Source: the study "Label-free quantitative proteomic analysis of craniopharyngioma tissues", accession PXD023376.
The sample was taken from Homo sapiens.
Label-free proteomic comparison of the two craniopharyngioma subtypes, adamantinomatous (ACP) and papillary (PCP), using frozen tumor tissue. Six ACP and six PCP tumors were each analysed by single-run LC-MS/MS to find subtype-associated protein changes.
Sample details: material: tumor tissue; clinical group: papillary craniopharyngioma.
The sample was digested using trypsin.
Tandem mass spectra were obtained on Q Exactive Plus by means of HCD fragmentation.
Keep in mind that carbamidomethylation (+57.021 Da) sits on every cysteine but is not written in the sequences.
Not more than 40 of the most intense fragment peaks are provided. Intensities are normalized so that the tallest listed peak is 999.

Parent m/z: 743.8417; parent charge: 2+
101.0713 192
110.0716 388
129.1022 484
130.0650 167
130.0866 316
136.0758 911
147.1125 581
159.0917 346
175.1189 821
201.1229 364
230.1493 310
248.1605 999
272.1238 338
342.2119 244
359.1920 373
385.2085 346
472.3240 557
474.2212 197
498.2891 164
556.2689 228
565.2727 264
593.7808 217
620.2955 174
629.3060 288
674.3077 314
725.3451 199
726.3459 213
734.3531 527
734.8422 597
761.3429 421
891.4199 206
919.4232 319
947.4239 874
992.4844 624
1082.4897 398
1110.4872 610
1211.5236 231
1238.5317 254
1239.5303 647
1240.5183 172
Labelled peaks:
147.1125 → y1 +K
248.1605 → y2 +T
726.3459 → y5 +WYQ(deam)
674.3077 → b6
761.3429 → b7 +S
947.4239 → b8 +W
1110.4872 → b9 +Y
1239.5303 → b10 +Q(deam)
129.1022 → y1-18
130.0866 → y1-17
230.1493 → y2-18
359.1920 → y3-18
919.4232 → a8
1082.4897 → a9
734.8422 → parent-18(2+)
136.0758 → immonium Y
159.0917 → immonium W
Candidate: SRTEAESWYQ(deam)TK
Est. probability: 99%
Modified residues: deamidation on Q10
Chemical formula: C64H95N17O24
Calculated mass: 1485.6736 Da
Mass error: -3.2 ppm
Explained intensity: 55%
Bonds covered: 6 of 11
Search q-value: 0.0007
Protein match: Keratin, type II cytoskeletal 5 (KRT5, P13647)
Residues: 353-364